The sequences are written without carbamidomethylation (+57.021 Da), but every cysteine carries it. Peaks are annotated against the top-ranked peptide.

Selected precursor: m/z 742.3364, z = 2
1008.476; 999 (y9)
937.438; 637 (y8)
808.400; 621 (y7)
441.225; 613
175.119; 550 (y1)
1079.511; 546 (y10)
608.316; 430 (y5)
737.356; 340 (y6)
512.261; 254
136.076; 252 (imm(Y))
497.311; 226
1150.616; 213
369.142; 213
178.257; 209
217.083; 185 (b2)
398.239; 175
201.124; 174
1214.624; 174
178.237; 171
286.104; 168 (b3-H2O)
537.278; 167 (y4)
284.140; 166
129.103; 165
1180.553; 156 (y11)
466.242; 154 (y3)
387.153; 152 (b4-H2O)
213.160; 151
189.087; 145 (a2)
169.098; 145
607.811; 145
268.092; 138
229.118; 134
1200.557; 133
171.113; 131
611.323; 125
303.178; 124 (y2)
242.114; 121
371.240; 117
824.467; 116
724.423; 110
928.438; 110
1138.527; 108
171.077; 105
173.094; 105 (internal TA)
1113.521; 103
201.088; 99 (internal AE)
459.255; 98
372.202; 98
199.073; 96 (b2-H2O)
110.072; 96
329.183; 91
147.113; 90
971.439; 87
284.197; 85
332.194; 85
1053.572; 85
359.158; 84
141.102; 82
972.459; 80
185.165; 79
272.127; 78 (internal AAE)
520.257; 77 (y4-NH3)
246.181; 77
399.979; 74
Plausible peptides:
1) DTSTAAEAEAAYQR 99%
Formula: C60H94N18O26
Calculated monoisotopic mass: 1482.6587 Da
Bonds covered: 12 of 13
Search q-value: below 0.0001
Measured neutral mass: 1482.658 Da

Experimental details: The specimen is from Moorella thermoacetica ATCC 39073. The sample: strain: ATCC 39073. Enzyme: trypsin. How were the spectra acquired? On Orbitrap Fusion Lumos, using HCD.